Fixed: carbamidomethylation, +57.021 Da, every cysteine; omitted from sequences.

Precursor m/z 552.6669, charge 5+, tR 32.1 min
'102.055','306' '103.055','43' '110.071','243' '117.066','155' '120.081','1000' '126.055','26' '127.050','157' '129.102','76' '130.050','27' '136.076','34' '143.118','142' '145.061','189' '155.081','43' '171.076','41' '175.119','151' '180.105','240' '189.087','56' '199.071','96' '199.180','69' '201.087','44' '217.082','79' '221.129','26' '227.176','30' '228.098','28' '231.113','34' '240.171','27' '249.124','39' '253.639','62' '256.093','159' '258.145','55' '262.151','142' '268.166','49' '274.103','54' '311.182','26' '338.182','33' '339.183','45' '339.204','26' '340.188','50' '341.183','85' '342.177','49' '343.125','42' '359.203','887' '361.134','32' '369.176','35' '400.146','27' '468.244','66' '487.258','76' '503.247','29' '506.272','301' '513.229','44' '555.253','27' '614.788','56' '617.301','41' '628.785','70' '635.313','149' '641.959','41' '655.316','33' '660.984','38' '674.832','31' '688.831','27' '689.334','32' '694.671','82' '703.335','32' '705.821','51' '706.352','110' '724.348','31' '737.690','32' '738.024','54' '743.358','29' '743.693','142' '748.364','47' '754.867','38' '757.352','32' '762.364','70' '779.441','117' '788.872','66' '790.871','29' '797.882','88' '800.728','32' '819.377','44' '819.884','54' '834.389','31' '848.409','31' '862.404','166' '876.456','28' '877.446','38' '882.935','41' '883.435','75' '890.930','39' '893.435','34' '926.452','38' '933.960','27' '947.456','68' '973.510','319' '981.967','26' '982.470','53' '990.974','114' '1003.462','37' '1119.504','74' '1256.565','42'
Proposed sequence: GSESGIFTNTKESSSHHPGIAEFPSR (confidence 99%)
PTMs: none | Calculated monoisotopic mass: 2758.2947 Da | Matched intensity: 72% | Cleavages seen: 17 of 25 | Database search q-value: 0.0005 | Source protein: Fibrinogen alpha chain (FGA, P02671) | Protein positions: 548-573 | Species: Homo sapiens | Order not shown by the fragments: G1-S2, G5-I6, K11-E12, S13-H17, G19-I20
Labelled peaks:
ion	m/z
imm. E	102.055
imm. H	110.071
a(2)	117.066
imm. F	120.081
b(2)-H2O	127.050
b(2)	145.061
int(PG)	155.081
y(1)	175.119
y(3)^2+	180.105
int(SE-CO)	189.087
int(SE-H2O)	199.071
int(AE)	201.087
int(SE)	217.082
int(FT-CO)	221.129
int(FT-H2O)	231.113
int(FT)	249.124
y(4)^2+	253.639
b(3)-H2O	256.093
int(KE)	258.145
y(2)	262.151
int(PGI)	268.166
b(3)	274.103
int(PGIA)	339.204
y(3)-NH3	342.177
b(4)-H2O	343.125
y(3)	359.203
b(4)	361.134
b(5)-H2O	400.146
int(PGIAE)	468.244
y(9)^2+	487.258
y(4)	506.272
b(6)-H2O	513.229
y(5)-H2O	617.301
y(5)	635.313
y(18)^3+	660.984
y(19)^3+	694.671
y(6)	706.352
y(20)^3+	743.693
y(14)^2+	754.867
b(25)^3+	862.404
y(8)	876.456
y(16)^2+	883.435
y(17)^2+	933.960
y(9)	973.510
y(18)-H2O^2+	981.967
y(18)-NH3^2+	982.470
y(18)^2+	990.974

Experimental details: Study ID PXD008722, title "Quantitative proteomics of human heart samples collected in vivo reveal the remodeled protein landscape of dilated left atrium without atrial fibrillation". Sample source (organism): Homo sapiens. Conditions of this sample: material: right atrium biopsy; clinical group: mitral valve regurgitation; fraction: 1. Proteins were subjected to digestion with trypsin. The measurements used Q Exactive as the mass spectrometer and HCD for fragmentation.